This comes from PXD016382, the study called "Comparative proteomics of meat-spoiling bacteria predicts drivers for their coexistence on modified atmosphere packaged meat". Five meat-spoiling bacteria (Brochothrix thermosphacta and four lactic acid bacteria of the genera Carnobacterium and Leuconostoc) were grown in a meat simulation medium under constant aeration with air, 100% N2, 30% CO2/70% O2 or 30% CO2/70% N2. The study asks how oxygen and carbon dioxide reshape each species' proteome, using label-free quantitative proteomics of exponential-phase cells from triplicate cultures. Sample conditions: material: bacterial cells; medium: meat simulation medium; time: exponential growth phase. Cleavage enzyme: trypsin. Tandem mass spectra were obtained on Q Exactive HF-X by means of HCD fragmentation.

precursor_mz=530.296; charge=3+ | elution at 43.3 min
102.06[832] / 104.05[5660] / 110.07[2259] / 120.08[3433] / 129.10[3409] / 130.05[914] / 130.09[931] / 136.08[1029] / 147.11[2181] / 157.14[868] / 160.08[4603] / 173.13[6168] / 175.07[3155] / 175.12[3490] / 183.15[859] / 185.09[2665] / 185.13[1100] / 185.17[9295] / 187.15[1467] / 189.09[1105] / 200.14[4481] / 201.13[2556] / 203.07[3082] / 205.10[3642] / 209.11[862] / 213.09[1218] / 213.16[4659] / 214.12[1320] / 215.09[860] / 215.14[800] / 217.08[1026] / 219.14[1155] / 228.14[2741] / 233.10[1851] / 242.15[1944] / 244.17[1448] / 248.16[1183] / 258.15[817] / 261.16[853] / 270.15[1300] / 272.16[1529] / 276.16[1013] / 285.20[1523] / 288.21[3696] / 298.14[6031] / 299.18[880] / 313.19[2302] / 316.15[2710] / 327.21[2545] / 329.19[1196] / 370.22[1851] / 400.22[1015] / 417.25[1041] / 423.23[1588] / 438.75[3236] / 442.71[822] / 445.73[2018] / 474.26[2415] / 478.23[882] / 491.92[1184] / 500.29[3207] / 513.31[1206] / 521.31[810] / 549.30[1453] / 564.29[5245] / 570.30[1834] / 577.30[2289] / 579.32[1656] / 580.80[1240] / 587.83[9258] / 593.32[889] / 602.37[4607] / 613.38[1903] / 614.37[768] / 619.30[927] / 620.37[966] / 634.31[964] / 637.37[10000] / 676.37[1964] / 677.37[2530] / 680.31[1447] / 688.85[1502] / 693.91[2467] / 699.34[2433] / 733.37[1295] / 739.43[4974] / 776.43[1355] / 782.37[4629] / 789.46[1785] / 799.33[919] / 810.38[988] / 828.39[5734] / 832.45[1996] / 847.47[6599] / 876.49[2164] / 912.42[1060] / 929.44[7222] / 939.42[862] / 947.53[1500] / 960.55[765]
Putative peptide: DSLVNLAHHGASVIR
Estimated confidence: secure
Backbone bonds with an ion: 9 of 14
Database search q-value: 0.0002
Measured neutral mass: 1587.866 Da
What each peak is: 110.07 -> immonium H, 175.07 -> a2, 175.12 -> y1, 203.07 -> b2, 258.15 -> int. ASV, 288.21 -> y2, 298.14 -> b3-H2O, 316.15 -> b3, 327.21 -> int. LVN, 370.22 -> y7²⁺, 438.75 -> y8²⁺, 474.26 -> y9²⁺, 579.32 -> y11-NH3²⁺, 587.83 -> y11²⁺, 602.37 -> y6, 637.37 -> y12²⁺, 693.91 -> y13²⁺, 739.43 -> y7, 832.45 -> b8-H2O, 876.49 -> y8, 947.53 -> y9
Probably mixed in: MTEEFFEK, charge 2, m/z 530.74; its peaks: 147.11 -> y1, 233.10 -> b2, 276.16 -> y2, 423.23 -> y3, 570.30 -> y4, 699.34 -> y5, 828.39 -> y6, 929.44 -> y7